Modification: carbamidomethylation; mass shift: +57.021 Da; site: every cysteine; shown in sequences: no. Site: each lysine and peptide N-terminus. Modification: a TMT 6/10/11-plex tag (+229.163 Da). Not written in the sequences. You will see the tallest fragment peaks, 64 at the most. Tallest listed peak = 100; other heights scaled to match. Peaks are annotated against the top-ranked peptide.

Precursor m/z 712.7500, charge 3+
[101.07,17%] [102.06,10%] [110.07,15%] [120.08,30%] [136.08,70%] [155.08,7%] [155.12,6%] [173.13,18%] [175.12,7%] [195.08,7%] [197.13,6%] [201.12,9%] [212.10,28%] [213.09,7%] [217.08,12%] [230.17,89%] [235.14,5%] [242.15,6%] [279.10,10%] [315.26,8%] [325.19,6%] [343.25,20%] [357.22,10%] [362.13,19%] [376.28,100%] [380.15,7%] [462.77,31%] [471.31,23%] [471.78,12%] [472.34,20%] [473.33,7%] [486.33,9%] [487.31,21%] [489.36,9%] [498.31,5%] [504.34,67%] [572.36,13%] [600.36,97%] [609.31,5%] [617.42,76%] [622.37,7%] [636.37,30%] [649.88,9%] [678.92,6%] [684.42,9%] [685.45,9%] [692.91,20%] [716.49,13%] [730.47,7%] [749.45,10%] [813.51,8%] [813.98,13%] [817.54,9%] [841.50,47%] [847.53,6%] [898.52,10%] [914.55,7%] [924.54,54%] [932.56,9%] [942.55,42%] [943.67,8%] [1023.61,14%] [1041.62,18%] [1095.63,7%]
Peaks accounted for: 101.07 = immonium Q; 102.06 = immonium E; 136.08 = immonium Y; 173.13 = int(TV-CO); 201.12 = int(TV); 217.08 = int(DT); 230.17 = cleaved tag; 242.15 = int(LQ); 279.10 = int(YD); 315.26 = a1+; 343.25 = b1+; 362.13 = int(YDT-H2O); 376.28 = y1+; 380.15 = int(YDT); 471.31 = b2+; 486.33 = y2-H2O+; 487.31 = y2-NH3+; 504.34 = y2+; 572.36 = a3+; 600.36 = b3+; 617.42 = y3+; 716.49 = y4+; 813.51 = a5+; 817.54 = y5+; 841.50 = b5+; 914.55 = y6-H2O+; 924.54 = b6-H2O+; 932.56 = y6+; 942.55 = b6+; 1023.61 = b7-H2O+; 1041.62 = b7+; 1095.63 = y7+
Candidate peptides: {"LQELQTVYDTVLQK": "almost certain"}
Modifications: only the fixed ones; Chemical formula: C91[13C]8H164N20[15N]2O29; Monoisotopic mass: 2135.2244 Da; Error: +1.8 ppm; Intensity explained: 72%; Protein's organism: Mus musculus; Measured neutral mass: 2135.228 Da; Order not shown by the fragments: L4-Q5

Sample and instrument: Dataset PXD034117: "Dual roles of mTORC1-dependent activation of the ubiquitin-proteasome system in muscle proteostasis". The origin of the sample is Mus musculus. Gastrocnemius or tibialis anterior lysed in SDC, trypsin digested, TMT 10-plex labeled, high-pH fractionated into 12 fractions; nanoLC (EASY-nLC 1000, C18, 90 min gradient) on Q Exactive HF, HCD. Digestion was done with trypsin. The experiment used Q Exactive HF as its mass spectrometer.